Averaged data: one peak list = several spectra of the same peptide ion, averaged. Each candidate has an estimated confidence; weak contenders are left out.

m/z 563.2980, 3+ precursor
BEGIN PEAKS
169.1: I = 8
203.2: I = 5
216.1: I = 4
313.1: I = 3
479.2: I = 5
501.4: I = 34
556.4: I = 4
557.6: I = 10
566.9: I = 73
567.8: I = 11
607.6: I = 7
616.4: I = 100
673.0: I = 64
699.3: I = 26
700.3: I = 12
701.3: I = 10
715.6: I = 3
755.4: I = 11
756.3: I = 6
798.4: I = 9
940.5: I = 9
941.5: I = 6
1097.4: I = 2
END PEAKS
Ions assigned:
y9++: 501.4
y10++ +M: 566.9
y11++ +V: 616.4
y12++ +L: 673.0
b5: 556.4
y7-NH3: 755.4
y11-H2O++: 607.6
parent-H2O+++: 557.6
y7-NH3 iso1: 756.3
Proposed peptides: {"DVELVMTQASVSRPR": "strong, 90%"}
Modified residues: none
Chemical formula: C70H122N22O24S
Theoretical neutral mass: 1686.8723 Da
Intensity explained: 73%
Bond coverage: 4 of 14
Stretches of unproven order: D1-E3, T7-R15

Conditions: The biological source of the sample is Zea mays. The data were collected using HCD fragmentation. The fragment scans are low resolution (about ±0.5 m/z).